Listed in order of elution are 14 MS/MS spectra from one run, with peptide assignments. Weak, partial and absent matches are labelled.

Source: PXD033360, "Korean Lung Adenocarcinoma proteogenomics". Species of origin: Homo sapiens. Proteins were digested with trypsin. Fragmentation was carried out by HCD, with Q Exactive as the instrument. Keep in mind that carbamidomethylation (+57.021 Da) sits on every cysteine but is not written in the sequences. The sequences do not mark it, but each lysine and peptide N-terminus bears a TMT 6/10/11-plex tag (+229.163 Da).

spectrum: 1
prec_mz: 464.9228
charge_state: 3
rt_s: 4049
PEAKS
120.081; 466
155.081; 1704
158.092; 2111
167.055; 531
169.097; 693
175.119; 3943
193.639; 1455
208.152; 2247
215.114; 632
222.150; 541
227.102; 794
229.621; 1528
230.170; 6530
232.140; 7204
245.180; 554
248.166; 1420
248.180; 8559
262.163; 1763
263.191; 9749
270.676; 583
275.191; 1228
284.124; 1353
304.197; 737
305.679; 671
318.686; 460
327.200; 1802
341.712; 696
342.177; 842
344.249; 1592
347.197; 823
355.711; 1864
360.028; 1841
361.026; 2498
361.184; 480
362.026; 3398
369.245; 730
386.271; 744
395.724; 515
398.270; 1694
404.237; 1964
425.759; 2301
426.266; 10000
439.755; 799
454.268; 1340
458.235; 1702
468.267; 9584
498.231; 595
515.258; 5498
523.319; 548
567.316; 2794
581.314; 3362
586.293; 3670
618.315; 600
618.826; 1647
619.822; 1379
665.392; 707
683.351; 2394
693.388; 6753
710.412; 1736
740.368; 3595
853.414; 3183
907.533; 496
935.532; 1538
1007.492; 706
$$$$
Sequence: unassigned
Neutral mass: 1391.747 Da

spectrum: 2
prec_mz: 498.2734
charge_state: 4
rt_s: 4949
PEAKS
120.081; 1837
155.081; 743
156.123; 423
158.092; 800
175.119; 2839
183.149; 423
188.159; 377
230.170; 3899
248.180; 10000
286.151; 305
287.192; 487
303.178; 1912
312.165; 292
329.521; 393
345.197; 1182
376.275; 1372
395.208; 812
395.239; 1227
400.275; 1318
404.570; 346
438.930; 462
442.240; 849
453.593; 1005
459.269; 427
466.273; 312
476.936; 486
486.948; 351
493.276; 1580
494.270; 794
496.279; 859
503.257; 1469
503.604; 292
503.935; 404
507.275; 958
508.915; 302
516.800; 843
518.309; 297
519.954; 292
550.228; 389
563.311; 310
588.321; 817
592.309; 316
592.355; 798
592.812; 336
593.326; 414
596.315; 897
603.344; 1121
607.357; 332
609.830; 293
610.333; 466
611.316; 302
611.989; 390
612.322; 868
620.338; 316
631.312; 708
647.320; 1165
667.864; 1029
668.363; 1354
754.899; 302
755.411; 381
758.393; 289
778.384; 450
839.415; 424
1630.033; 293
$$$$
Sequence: no reliable match
Neutral mass: 1989.064 Da

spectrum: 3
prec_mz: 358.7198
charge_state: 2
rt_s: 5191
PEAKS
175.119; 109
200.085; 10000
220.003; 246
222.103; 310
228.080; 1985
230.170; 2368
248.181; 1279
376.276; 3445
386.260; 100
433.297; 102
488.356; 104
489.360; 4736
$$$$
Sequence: no confident match
Neutral mass: 715.425 Da

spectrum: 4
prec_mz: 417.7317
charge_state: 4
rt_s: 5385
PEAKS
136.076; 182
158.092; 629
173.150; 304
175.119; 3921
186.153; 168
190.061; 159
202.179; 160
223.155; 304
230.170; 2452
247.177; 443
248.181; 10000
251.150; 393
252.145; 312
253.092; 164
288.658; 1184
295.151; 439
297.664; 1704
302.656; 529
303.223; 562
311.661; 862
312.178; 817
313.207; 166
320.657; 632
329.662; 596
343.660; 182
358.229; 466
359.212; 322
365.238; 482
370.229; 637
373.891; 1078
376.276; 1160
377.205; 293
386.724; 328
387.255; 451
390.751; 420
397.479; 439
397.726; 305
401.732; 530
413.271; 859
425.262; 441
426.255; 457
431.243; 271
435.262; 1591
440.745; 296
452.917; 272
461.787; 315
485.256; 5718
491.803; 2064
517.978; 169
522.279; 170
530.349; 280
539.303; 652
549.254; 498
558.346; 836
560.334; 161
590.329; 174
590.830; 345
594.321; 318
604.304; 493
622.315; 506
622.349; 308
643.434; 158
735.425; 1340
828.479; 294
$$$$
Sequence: no confident match
Neutral mass: 1666.898 Da

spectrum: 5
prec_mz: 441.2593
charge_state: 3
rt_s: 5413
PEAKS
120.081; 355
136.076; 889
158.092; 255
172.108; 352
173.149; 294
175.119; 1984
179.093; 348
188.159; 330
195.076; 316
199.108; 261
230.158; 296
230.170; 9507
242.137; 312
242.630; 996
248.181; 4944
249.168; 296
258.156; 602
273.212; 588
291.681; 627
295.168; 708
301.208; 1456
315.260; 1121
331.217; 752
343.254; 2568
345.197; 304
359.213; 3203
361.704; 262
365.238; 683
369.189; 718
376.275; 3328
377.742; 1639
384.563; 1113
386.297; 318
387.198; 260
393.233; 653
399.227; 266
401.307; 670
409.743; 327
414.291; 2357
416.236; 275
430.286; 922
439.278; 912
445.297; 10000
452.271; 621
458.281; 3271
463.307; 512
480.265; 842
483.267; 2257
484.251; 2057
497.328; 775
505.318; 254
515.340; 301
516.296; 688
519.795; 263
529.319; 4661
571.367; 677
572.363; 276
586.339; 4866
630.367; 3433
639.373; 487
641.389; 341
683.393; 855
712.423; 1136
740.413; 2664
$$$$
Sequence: no peptide assigned
Neutral mass: 1320.756 Da

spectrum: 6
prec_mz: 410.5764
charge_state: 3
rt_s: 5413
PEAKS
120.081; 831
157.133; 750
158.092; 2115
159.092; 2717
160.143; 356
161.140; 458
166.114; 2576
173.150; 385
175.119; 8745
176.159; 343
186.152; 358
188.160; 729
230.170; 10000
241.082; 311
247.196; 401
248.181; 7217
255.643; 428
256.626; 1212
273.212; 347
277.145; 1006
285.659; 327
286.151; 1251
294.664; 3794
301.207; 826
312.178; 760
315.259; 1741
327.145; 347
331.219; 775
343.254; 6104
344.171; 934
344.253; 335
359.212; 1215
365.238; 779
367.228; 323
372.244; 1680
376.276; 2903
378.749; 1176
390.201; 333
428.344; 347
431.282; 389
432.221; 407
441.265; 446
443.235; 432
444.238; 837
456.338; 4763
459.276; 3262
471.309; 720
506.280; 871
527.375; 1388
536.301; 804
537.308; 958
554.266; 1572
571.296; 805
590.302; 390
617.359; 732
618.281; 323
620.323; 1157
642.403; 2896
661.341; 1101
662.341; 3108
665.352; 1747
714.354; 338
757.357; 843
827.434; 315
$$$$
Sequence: LLADQERR (0.85)
Elemental formula: C49[13C]4H93N16[15N]O16; Share of listed intensity explained: 51%; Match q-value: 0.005; Protein: Pericentrin (PCNT, O95613); Position in protein: 1805-1812; Neutral mass: 1228.707 Da; Order not fixed by the main ion series: Q5-E6
Ion assignments:
* 158.092 = y1-NH3
* 166.114 = y2++
* 175.119 = y1
* 230.170 = cleaved tag
* 285.659 = y4-H2O++
* 286.151 = y4-NH3++
* 294.664 = y4++
* 315.259 = a1
* 331.219 = y2
* 343.254 = b1
* 428.344 = a2
* 443.235 = y3-NH3
* 444.238 = y7++
* 456.338 = b2
* 527.375 = b3
* 571.296 = y4-NH3
* 642.403 = b4
* 757.357 = y6-NH3

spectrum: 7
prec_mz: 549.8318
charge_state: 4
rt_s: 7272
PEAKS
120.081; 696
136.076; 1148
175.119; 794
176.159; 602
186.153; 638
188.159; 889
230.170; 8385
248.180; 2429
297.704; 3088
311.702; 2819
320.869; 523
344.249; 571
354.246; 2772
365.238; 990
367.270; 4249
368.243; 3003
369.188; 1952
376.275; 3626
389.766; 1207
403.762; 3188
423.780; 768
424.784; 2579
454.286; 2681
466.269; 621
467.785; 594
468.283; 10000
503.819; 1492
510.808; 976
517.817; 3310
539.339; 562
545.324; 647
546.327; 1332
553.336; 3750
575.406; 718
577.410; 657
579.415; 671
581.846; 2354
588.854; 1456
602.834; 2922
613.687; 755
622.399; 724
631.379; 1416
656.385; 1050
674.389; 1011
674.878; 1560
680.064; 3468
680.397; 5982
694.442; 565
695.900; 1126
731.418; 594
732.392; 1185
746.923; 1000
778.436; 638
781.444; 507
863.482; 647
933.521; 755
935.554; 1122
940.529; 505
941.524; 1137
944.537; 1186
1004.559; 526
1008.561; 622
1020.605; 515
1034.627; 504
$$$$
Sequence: none found
Neutral mass: 2195.298 Da

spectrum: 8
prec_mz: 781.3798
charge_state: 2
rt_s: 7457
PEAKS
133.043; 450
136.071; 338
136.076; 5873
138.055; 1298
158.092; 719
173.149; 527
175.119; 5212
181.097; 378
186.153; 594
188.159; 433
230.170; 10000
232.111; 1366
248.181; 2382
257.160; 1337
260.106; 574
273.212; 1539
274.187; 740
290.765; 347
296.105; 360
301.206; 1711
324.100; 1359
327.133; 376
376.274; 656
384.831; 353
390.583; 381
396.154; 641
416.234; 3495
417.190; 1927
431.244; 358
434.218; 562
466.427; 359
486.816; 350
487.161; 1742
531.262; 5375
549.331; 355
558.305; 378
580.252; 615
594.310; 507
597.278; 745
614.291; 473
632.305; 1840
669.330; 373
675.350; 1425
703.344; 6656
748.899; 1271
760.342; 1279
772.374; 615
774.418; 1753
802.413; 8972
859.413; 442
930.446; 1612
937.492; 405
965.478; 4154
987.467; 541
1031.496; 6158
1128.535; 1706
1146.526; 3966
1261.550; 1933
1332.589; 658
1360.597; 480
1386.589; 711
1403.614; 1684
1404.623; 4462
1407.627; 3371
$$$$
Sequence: unknown
Neutral mass: 1560.745 Da

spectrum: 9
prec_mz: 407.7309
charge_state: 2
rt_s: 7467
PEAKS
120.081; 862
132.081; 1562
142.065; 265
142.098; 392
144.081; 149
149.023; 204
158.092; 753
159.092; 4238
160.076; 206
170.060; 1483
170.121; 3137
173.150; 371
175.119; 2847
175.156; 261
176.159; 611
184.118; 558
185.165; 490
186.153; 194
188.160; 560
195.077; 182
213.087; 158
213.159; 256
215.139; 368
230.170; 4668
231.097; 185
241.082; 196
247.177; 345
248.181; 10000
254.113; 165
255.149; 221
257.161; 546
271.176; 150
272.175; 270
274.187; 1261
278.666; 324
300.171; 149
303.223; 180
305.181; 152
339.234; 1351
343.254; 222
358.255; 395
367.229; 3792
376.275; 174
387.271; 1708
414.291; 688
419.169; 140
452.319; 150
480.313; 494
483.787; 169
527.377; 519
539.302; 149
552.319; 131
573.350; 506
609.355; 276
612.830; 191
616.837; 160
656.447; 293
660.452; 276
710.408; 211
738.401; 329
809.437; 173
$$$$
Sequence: not identified
Neutral mass: 813.447 Da

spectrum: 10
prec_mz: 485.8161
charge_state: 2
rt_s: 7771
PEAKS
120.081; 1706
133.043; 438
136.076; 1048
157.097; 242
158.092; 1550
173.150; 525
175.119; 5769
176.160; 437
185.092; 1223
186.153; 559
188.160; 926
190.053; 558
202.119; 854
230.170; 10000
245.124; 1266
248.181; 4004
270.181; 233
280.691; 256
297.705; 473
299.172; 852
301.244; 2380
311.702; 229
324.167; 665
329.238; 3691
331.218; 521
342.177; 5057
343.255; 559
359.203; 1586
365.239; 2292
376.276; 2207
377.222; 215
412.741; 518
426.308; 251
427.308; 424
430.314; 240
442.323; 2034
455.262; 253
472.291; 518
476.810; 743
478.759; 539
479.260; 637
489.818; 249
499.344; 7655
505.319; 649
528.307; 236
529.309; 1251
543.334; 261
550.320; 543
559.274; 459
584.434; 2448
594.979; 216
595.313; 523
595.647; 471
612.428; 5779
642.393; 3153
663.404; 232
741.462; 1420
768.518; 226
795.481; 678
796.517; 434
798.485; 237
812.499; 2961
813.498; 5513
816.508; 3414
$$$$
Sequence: VLGLPSR (0.60)
Neutral mass: 969.618 Da
Ion assignments:
* 157.097 = internal PS-CO
* 158.092 = y1-NH3
* 175.119 = y1
* 185.092 = internal PS
* 230.170 = cleaved tag
* 245.124 = y2-NH3
* 301.244 = a1
* 329.238 = b1
* 342.177 = y3-NH3
* 359.203 = y3
* 442.323 = b2
* 455.262 = y4-NH3
* 472.291 = y4
* 476.810 = p-H2O++
* 499.344 = b3
* 529.309 = y5
* 584.434 = a4
* 612.428 = b4
* 642.393 = y6
* 768.518 = a6
* 796.517 = b6

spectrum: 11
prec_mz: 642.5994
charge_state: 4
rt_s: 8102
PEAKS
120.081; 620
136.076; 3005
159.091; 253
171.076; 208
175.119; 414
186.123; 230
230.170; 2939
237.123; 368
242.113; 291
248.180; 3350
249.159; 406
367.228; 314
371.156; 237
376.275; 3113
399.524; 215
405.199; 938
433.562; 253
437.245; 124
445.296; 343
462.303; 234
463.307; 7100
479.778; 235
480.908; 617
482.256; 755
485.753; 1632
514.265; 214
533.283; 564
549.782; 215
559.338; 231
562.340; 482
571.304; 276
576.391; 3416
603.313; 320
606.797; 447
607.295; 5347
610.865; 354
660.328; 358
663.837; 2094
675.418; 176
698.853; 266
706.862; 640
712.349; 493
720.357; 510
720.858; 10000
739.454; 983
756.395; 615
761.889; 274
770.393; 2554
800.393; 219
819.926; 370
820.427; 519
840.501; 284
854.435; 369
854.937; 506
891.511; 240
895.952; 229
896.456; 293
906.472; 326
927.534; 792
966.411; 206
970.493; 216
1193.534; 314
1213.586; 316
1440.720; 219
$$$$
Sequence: not identified
Neutral mass: 2566.368 Da

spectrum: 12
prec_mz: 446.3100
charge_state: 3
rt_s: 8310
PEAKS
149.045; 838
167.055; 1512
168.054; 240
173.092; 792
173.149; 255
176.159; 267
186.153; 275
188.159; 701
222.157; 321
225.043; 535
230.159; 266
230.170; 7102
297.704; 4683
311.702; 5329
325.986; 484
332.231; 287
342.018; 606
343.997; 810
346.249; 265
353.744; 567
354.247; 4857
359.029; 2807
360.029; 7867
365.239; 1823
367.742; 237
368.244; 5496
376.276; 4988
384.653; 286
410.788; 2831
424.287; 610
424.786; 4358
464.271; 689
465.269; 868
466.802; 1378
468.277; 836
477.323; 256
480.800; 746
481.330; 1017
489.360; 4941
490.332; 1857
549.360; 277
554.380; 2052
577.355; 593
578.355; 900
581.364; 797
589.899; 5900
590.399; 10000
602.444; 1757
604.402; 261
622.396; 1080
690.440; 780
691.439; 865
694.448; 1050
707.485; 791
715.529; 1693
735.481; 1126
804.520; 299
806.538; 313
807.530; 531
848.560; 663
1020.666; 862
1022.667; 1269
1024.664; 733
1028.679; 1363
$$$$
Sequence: no peptide assigned
Neutral mass: 1335.908 Da

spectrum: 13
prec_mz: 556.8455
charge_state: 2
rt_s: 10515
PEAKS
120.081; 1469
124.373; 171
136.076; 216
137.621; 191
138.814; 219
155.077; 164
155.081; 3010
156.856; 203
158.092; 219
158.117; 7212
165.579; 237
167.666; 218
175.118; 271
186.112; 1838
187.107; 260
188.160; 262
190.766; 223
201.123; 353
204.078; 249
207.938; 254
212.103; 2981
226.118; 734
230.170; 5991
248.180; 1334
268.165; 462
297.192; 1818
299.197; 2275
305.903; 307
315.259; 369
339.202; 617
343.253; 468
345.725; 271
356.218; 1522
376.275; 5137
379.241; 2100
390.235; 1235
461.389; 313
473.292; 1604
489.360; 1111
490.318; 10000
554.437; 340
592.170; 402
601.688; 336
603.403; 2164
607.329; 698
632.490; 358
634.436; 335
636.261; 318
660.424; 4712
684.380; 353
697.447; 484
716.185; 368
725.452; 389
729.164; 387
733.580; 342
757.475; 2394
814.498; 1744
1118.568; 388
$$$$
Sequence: no reliable match
Neutral mass: 1111.676 Da

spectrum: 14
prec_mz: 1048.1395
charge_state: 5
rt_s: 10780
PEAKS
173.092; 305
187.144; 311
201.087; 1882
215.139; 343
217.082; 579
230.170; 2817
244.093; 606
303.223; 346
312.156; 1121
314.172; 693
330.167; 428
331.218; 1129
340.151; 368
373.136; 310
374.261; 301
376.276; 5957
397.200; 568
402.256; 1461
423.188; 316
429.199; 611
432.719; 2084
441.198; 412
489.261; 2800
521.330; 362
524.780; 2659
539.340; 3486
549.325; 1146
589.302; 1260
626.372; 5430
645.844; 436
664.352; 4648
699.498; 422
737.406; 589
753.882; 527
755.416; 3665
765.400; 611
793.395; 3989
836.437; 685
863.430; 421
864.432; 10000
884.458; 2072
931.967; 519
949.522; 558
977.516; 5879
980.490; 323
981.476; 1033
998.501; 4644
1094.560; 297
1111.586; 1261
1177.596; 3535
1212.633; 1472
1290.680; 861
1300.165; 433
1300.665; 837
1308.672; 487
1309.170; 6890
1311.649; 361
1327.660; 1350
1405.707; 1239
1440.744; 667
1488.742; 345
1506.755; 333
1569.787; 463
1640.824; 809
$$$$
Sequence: none found
Neutral mass: 5235.661 Da